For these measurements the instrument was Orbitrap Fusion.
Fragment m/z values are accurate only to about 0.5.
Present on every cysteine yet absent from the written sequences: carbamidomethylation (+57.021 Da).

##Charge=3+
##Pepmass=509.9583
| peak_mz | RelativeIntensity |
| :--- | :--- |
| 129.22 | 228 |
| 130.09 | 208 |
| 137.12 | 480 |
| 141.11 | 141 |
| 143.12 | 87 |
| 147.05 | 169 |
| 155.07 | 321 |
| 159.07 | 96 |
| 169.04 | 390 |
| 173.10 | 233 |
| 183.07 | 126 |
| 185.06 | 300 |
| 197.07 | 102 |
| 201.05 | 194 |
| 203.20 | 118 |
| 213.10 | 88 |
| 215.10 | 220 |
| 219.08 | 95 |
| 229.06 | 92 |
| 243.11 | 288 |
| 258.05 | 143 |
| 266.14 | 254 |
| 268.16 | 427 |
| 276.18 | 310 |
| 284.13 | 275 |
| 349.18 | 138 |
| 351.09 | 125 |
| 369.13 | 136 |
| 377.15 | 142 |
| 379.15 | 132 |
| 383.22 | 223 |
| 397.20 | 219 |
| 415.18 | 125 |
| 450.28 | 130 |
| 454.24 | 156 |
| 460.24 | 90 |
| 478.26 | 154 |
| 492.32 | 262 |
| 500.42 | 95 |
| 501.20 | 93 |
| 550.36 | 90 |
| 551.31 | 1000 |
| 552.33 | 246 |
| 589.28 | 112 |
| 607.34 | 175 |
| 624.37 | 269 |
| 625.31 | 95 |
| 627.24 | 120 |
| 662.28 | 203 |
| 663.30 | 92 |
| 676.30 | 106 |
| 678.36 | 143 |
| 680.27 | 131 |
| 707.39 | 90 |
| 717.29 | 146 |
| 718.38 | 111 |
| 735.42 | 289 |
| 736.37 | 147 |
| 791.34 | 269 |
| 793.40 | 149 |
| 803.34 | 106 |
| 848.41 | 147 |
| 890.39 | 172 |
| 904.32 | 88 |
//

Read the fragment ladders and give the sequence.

Precursor (3+) at m/z 509.9583: neutral mass 1526.853 Da.

y ladder from the C-terminus, baseline water + proton = 19.018:
y ion 155.07: +136.05 = a gap (residues unknown)
y ion 284.13: +129.06 = E
y ion 383.22: +99.09 = V
y ion 454.24: +71.02 = A
y ion 551.31: +97.07 = P
y ion 680.27: +128.96 = E
y ion 793.40: +113.13 = L/I
Intact peptide (MH+) less the final y ion: 734.46 = a gap (residues unknown)

b series, N-terminal residue first, counted from a proton (1.007):
b ion 349.18: +348.17 = a gap (residues unknown)
b ion 478.26: +129.08 = E
b ion 607.34: +129.08 = E
b ion 735.42: +128.08 = K/Q
b ion 848.41: +112.99 = L/I

Putting the steps together: [gap 348.17]EE(K/Q)LEPAVE[gap 136.05]. This is not a full sequence. Mass does not tell L from I, so L stands for either.

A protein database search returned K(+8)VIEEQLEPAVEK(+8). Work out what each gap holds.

348.17 = K(+8)VI (calculated 348.262)
136.05 = K(+8) (calculated 136.109)
Total: 1526.853 Da calculated, 1526.853 Da from the precursor.

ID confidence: almost certain
Interpreted peaks:
m/z 137.12: y1-H2O
m/z 155.07: y1
m/z 266.14: y2-H2O
m/z 276.18: y5^2
m/z 284.13: y2
m/z 349.18: b3
m/z 383.22: y3
m/z 397.20: y7^2
m/z 450.28: a4
m/z 454.24: y4
m/z 460.24: b4-H2O
m/z 478.26: b4
m/z 551.31: y5
m/z 552.33: y5+i
m/z 589.28: b5-H2O
m/z 607.34: b5
m/z 680.27: y6
m/z 735.42: b6
m/z 736.37: b6+i
m/z 793.40: y7
m/z 848.41: b7